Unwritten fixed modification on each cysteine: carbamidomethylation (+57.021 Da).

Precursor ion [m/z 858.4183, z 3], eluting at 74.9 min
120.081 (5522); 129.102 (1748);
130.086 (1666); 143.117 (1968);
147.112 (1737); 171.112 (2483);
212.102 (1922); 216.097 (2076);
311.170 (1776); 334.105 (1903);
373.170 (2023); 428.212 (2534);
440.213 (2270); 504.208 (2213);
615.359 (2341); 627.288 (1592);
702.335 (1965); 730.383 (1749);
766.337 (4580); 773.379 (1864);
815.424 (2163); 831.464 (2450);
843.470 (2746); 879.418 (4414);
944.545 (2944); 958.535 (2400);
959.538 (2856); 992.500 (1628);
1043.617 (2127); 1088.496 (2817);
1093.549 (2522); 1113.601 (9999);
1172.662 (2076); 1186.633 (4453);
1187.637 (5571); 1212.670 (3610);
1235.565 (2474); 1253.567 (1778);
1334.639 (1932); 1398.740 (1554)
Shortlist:
#1 EPENIHDLTGFVQTLLTQM(ox)QDK, 0.90
Modifications: oxidation on M19; Formula: C111H177N29O39S; Explained intensity: 39%; Bond coverage: 6 of 21; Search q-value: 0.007; Protein match: Heat shock factor-binding protein 1 (LOC116299072, A0A6P8ICN9); Observed mass: 2572.233 Da; Residues whose order the peaks leave open: E1-F11, V12-Q13, T17-D21
Annotation: 147.112 y1, 766.337 y6, 879.418 y7, 440.213 y7(2+), 992.500 y8, 1093.549 y9, 1253.567 b11, 627.288 b11(2+), 129.102 y1-18, 130.086 y1-17, 373.170 y3-17, 702.335 y6-64, 815.424 y7-64, 1088.496 b10-18, 1235.565 b11-18, 1334.639 b12-18, 120.081 immonium F

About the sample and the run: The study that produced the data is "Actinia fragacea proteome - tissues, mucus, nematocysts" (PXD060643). Biological source: Actinia fragacea. Conditions of this sample: extract: SDT buffer protein extract, trypsin digest. The peptides result from digestion with trypsin. Measurements were performed with Q Exactive HF as the instrument.